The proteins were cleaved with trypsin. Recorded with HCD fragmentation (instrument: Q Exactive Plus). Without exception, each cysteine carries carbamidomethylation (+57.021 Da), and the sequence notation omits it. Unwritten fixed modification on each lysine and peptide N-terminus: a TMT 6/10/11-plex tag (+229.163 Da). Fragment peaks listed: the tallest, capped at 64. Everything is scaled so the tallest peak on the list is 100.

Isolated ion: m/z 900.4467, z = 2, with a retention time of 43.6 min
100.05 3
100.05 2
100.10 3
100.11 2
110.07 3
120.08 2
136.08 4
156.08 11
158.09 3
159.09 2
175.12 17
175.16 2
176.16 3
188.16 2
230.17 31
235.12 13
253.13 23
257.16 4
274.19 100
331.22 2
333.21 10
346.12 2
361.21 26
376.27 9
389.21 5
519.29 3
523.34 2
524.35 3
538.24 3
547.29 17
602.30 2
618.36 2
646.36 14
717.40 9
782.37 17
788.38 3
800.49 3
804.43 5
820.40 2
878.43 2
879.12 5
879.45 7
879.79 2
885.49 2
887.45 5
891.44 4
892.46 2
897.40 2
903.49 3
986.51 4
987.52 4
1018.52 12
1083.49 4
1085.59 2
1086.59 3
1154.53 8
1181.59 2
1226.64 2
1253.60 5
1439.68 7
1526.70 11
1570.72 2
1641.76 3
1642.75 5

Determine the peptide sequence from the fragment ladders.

A neutral mass of 1798.879 Da follows from the precursor at m/z 900.4467 with charge 2+.

y ladder, starting at 19.018 for water plus a proton, read from the C-terminus:
y1 175.12: +156.10 = R
y2 274.19: +99.07 = V
y3 389.21: +115.02 = D
y ion 782.37: +393.16 = residues not identified by this step
y ion 897.40: +115.03 = D
y ion 1083.49: +186.09 = possibly W, or S + V
y ion 1154.53: +71.04 = A
y ion 1253.60: +99.07 = V
y ion 1439.68: +186.08 = W
Interval from the last y ion to the full peptide (MH+): 360.21 = M with the terminal +229.16

Start at 1.007 (a proton) and follow the b series from the N-terminus:
b1 361.21: +360.20 = M with the terminal +229.16
b2 547.29: +186.08 = W
b3 646.36: +99.07 = V
b4 717.40: +71.04 = A
b5 804.43: +87.03 = S
b6 903.49: +99.06 = V
b7 1018.52: +115.03 = D
b8 1181.59: +163.07 = Y
b ion 1526.70: +345.11 = residues not identified by this step
What remains between the final b ion and the whole peptide (MH+, less water)? 255.18 = possibly R + V

Between the cleavages of b 1181.59 and y 389.21, by the precursor mass: 230.09 = possibly E + T, or M + V

Result: MWVASVDY[230.09]DVR, incomplete where a mass is shown.

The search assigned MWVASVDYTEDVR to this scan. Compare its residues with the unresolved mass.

- TE: calculated 230.090, observed 230.09
The peptide's calculated mass is 1798.876 Da.

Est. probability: 99%
Peak annotations: 274.19 y2, 230.17 cleaved tag, 361.21 b1, 175.12 y1, 782.37 y6, 547.29 b2, 646.36 b3, 1018.52 b7, 1526.70 b11, 333.21 a1, 717.40 b4, 1154.53 y10, 1439.68 y12, 1253.60 y11, 389.21 y3, 804.43 b5, 1083.49 y9, 891.44 parent-18^2, 136.08 Y immonium, 257.16 y2-17, 519.29 a2, 158.09 y1-17, 903.49 b6, 618.36 a3, 885.49 b6-18, 159.09 W immonium, 1181.59 b8, 897.40 y7, 346.12 int(TED)